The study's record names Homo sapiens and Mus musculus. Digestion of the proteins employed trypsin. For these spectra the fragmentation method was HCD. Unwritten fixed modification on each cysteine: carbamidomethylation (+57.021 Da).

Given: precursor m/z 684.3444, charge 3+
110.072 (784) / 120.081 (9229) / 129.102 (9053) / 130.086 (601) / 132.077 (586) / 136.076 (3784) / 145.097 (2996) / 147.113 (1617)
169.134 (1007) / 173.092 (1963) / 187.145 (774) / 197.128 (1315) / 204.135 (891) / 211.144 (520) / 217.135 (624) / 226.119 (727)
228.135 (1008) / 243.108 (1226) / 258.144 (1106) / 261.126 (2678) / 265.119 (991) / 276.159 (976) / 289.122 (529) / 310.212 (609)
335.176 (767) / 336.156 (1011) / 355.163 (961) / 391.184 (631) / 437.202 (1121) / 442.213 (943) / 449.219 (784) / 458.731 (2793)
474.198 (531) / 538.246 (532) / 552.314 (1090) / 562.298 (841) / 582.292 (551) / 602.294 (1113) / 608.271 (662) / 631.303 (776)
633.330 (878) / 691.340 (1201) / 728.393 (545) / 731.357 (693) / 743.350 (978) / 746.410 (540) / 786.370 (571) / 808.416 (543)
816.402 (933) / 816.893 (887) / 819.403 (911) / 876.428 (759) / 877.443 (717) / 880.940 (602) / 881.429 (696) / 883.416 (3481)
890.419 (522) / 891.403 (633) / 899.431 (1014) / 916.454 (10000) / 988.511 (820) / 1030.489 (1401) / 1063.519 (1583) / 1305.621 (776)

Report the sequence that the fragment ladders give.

The neutral mass is 2050.011 Da for the 3+ precursor at m/z 684.3444.

y series, read from the C-terminus, beginning at water plus a proton (19.018):
y1 147.113: +128.095 = K
y2 204.135: +57.022 = G
y3 335.176: +131.041 = M
y4 449.219: +114.043 = N
y5 562.298: +113.079 = L/I
y6 691.340: +129.042 = E
y7 819.403: +128.063 = Q
y8 916.454: +97.051 = P
y9 1063.519: +147.065 = F
y11 1305.621: +242.102 = possibly N + Q
MH+ minus the last y ion: 745.40 = unidentified residues

Stepping through the b ions from the N-terminus, beginning from a proton (1.007):
b2 173.092: +172.085 = possibly A + T
b3 336.156: +163.064 = Y
b4 437.202: +101.046 = T
b6 633.330: +196.128 = possibly P + V
b7 746.410: +113.080 = L/I
b9 988.511: +242.101 = possibly N + Q

Reading, N- to C-terminus: {172.085}YT{196.128}L{242.101}FPQELNMGK (unresolved stretches are given as masses). Leu and Ile weigh the same, so both are written L.

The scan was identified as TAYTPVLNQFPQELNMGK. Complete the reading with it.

TA accounts for the 172.085 gap (calc. 172.085).
PV accounts for the 196.128 gap (calc. 196.121).
NQ accounts for the 242.101 gap (calc. 242.102).
The whole peptide comes to 2050.019 Da, against 2050.011 measured.

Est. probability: 0.99
Matched peaks:
* 147.113 = y_1
* 204.135 = y_2
* 335.176 = y_3
* 449.219 = y_4
* 562.298 = y_5
* 691.340 = y_6
* 819.403 = y_7
* 916.454 = y_8
* 458.731 = y_8++
* 1063.519 = y_9
* 1305.621 = y_11
* 173.092 = b_2
* 336.156 = b_3
* 437.202 = b_4
* 633.330 = b_6
* 746.410 = b_7
* 988.511 = b_9
* 129.102 = y_1-H2O
* 130.086 = y_1-NH3
* 899.431 = y_8-NH3
* 728.393 = b_7-H2O
* 145.097 = a_2
* 169.134 = int PV-CO
* 197.128 = int PV
* 226.119 = int PQ
* 228.135 = int LN
* 243.108 = int NQ
* 265.119 = int YT
* 310.212 = int PVL
* 355.163 = int PQE
* 552.314 = int PVLNQ
* 582.292 = int PQELN
* 120.081 = imm. F
* 136.076 = imm. Y